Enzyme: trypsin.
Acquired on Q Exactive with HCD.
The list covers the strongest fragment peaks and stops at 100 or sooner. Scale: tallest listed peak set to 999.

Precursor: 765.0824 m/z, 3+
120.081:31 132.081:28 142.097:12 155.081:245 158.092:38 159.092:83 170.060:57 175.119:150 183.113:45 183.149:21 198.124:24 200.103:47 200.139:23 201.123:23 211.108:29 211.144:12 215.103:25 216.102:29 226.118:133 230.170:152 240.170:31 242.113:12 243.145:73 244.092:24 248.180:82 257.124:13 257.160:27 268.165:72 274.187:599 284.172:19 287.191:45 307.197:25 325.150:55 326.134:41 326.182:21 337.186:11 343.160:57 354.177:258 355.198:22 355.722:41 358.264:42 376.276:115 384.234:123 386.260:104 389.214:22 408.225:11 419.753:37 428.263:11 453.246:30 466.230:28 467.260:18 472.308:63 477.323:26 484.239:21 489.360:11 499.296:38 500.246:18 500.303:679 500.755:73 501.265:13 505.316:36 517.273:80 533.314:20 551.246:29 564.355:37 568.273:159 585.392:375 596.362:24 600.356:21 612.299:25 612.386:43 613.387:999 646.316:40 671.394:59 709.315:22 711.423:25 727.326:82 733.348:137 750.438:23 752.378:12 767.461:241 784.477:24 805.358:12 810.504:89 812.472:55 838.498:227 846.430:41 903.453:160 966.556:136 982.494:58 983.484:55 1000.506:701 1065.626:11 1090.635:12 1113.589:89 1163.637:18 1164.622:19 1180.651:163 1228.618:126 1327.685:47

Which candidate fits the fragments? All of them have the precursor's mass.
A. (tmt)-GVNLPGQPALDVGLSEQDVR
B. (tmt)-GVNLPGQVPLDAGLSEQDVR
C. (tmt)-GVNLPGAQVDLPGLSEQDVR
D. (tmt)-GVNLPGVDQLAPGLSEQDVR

Candidate C, (tmt)-GVNLPGAQVDLPGLSEQDVR.

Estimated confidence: 99%
Peak labels: internal PG = 155.081 | y1-NH3 = 158.092 | y1 = 175.119 | internal LS-H2O = 183.113 | internal LP-CO = 183.149 | internal AQ = 200.103 | internal LS = 201.123 | internal LP = 211.144 | internal VD = 215.103 | internal PGA = 226.118 | cleaved tag = 230.170 | internal QD = 244.092 | internal GAQ = 257.124 | y2-NH3 = 257.160 | internal LPG = 268.165 | y2 = 274.187 | b1 = 287.191 | internal QVD = 343.160 | internal PGAQ = 354.177 | internal PGLS = 355.198 | a2 = 358.264 | b2 = 386.260 | y3 = 389.214 | internal PGAQV = 453.246 | a3 = 472.308 | internal PGLSE = 484.239 | y4-NH3 = 500.246 | b3 = 500.303 | y9++ = 500.755 | y4 = 517.273 | internal PGAQVD = 568.273 | a4 = 585.392 | b4-NH3 = 596.362 | internal PGLSEQ = 612.299 | b4 = 613.387 | y5 = 646.316 | y6 = 733.348 | b6-NH3 = 750.438 | b6 = 767.461 | a7 = 810.504 | b7 = 838.498 | y7 = 846.430 | y8 = 903.453 | b8 = 966.556 | y9-H2O = 982.494 | y9-NH3 = 983.484 | y9 = 1000.506 | b9 = 1065.626 | y10 = 1113.589 | b10 = 1180.651 | y11 = 1228.618 | y12 = 1327.685